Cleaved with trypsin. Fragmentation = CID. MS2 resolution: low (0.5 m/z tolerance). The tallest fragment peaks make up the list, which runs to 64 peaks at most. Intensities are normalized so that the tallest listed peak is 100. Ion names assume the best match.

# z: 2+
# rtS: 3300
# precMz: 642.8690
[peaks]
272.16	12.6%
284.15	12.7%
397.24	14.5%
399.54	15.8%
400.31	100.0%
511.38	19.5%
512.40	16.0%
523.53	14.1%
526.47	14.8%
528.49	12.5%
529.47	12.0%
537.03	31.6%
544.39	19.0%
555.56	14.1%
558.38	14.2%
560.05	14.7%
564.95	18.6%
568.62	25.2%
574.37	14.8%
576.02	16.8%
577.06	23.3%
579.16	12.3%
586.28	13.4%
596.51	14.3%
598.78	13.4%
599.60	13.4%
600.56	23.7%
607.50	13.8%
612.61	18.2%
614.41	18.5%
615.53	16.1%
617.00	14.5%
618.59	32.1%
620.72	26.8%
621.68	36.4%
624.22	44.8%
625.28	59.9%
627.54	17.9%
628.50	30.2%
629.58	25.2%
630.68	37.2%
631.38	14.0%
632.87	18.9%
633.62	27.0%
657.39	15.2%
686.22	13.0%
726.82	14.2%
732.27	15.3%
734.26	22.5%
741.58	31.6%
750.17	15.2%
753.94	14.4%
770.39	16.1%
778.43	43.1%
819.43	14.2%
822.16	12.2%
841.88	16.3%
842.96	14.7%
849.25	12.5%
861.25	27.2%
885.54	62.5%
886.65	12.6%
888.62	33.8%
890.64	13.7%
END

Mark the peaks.
284.15 [b3] | 397.24 [b4] | 400.31 [y3] | 537.03 [y9 2+] | 544.39 [b5] | 628.50 [y5] | 657.39 [b6] | 741.58 [y6] | 885.54 [b8] | 886.65 [b8 isotope] | 888.62 [y7]

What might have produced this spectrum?
PDALFIIDPRK
Estimated probability: 0.99
Close rivals: none in contention

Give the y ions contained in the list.
y3, y5, y6, y7 and y9.